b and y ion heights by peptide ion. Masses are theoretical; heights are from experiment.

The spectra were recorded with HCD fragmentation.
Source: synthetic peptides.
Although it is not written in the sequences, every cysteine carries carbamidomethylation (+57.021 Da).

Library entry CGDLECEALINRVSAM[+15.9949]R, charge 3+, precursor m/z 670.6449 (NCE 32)
175.1190 [10] (y1), 218.0594 [25] (b2), 333.0863 [100] (b3), 425.2216 [7] (y7^2), 446.1704 [8] (b4), 481.7636 [10] (y8^2)
538.3057 [8] (y9^2), 573.8242 [23] (y10^2), 575.2130 [3] (b5), 638.3455 [25] (y11^2), 718.3608 [92] (y12^2), 782.8821 [80] (y13^2)
839.4242 [48] (y14^2), 896.9377 [28] (y15^2), 925.4484 [36] (y16^2)

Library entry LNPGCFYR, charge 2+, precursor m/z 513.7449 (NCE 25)
175.1190 [1] (y1), 228.1343 [25] (b2), 323.1443 [1] (y4^2), 325.1870 [1] (b3), 338.1823 [1] (y2), 351.6550 [1] (y5^2)
382.2085 [1] (b4), 400.1814 [100] (y6^2), 457.2029 [4] (y7^2), 485.2507 [2] (y3), 542.2391 [1] (b5), 645.2814 [2] (y4)
689.3076 [1] (b6), 702.3028 [5] (y5), 799.3556 [58] (y6), 913.3985 [1] (y7)

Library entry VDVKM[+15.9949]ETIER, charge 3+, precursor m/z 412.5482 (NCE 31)
175.1190 [43] (y1), 209.1264 [1] (y3^2), 215.1026 [32] (b2), 304.1616 [31] (y2), 314.1711 [1] (b3), 397.6893 [3] (y6^2)
410.1995 [1] (b7^2), 417.2456 [48] (y3), 442.2660 [1] (b4), 461.7368 [100] (y7^2), 511.2710 [41] (y8^2), 518.2933 [47] (y4)
568.7844 [40] (y9^2), 589.3014 [2] (b5), 647.3359 [68] (y5), 718.3440 [2] (b6), 794.3713 [77] (y6), 819.3917 [1] (b7)
922.4662 [14] (y7)

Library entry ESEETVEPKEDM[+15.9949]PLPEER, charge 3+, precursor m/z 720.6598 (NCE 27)
175.1190 [6] (y1), 217.0819 [13] (b2), 265.6321 [5] (y4^2), 304.1616 [11] (y2), 346.1245 [9] (b3), 370.7005 [6] (y6^2)
530.2569 [66] (y4), 630.3005 [4] (y10^2), 678.8268 [100] (y11^2), 740.3937 [41] (y6), 743.3481 [39] (y12^2), 792.8823 [51] (y13^2)
843.4062 [63] (y14^2), 887.4291 [7] (y7), 907.9275 [27] (y15^2), 972.4488 [14] (y16^2)

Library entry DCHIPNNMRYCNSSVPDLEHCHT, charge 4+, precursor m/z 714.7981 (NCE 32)
120.0655 [5] (y1), 129.0659 [1] (y2^2), 257.1244 [9] (y2), 276.0649 [4] (b2), 277.6106 [3] (y4^2), 342.1319 [1] (y5^2)
369.1554 [1] (b6^2), 398.6740 [6] (y6^2), 413.1238 [100] (b3), 417.1551 [13] (y3), 426.1769 [2] (b7^2), 456.1874 [3] (y7^2)
487.8655 [1] (b11^3), 504.7138 [56] (y8^2), 525.8798 [1] (b12^3), 526.2078 [49] (b4), 554.2140 [15] (y4), 554.8905 [2] (b13^3)
569.7477 [4] (b9^2), 651.2794 [3] (b10^2), 725.3119 [1] (b18^3), 731.2947 [7] (b11^2), 737.3035 [1] (b6), 778.3168 [5] (y13^2)
788.3161 [6] (b12^2), 796.3406 [11] (y6), 831.8322 [4] (b13^2), 851.3464 [1] (b7), 867.3560 [13] (b21^3), 875.3481 [6] (b14^2)
911.3676 [9] (y7), 924.8824 [2] (b15^2), 1008.4203 [31] (y8), 1107.4888 [1] (y9), 1138.4880 [2] (b9)

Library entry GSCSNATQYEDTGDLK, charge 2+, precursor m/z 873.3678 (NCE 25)
147.1128 [11] (y1), 260.1969 [20] (y2), 305.0914 [8] (b3), 432.2453 [15] (y4), 506.1664 [6] (b5), 533.2930 [17] (y5)
577.2035 [18] (b6), 648.3199 [22] (y6), 677.8097 [5] (y12^2), 678.2512 [10] (b7), 777.3625 [23] (y7), 801.3411 [23] (y14^2)
806.3098 [8] (b8), 940.4258 [71] (y8), 969.3730 [5] (b9), 1068.4844 [50] (y9), 1169.5321 [100] (y10), 1240.5692 [38] (y11)
1354.6121 [32] (y12), 1441.6442 [30] (y13), 1486.5387 [7] (b14)